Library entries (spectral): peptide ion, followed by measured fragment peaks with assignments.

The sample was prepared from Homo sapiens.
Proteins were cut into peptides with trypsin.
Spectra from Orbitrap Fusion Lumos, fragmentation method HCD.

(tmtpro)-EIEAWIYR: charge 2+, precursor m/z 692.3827
[136.08,50] (immonium Y);
[159.09,112] (immonium W);
[175.12,412] (y1);
[178.41,763];
[178.41,591];
[230.17,80];
[258.12,37];
[305.21,63] (tag ion);
[321.16,115] (y2-NH3);
[338.18,50] (y2);
[376.25,57];
[434.26,104] (b1);
[547.34,65] (b2);
[676.38,104] (b3);
[708.38,259] (y5);
[719.42,47] (a4);
[747.42,285] (b4);
[847.46,69];
[848.47,80];
[905.50,53] (a5);
[933.50,213] (b5);
[950.51,196] (y7);
[1008.49,54];
[1046.58,75] (b6);
[1079.54,45];
[1151.59,39];
[1154.59,98];
[1205.60,80];
[1208.61,60];
[1209.62,75];
[1211.61,117];
[1221.62,163];
[1222.62,541];
[1223.62,772];
[1226.63,490];
[1227.63,632];
[1228.64,1000];
[1251.62,36];
[1252.62,56];
[1256.63,56]
ID confidence: 0.99